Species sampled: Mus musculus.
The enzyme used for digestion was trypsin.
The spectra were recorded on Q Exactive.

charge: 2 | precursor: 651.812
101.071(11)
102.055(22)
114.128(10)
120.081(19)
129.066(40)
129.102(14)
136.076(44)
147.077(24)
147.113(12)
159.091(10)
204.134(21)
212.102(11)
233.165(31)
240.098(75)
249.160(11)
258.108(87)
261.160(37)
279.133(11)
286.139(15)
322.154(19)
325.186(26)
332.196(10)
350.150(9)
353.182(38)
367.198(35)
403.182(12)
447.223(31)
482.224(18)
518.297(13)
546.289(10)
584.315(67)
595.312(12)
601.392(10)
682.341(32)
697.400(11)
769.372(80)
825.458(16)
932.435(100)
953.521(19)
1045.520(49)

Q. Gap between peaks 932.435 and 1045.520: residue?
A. Gap 113.085: leucine or isoleucine (L/I), residue mass 113.084.

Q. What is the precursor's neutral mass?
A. 1301.609 Da, which is the difference m/z − 1.00728 multiplied by 2.

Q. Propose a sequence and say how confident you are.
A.
* EQIYSSLDYGK, probability 99%

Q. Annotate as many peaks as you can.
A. 101.071 is Imm-Q; 102.055 is a1; 129.102 is y1-H2O; 136.076 is Imm-Y; 147.113 is y1; 204.134 is y2; 240.098 is b2-H2O; 258.108 is b2; 353.182 is b3-H2O; 367.198 is y3; 403.182 is int(SSLD); 482.224 is y4; 595.312 is y5; 682.341 is y6; 769.372 is y7; 932.435 is y8; 1045.520 is y9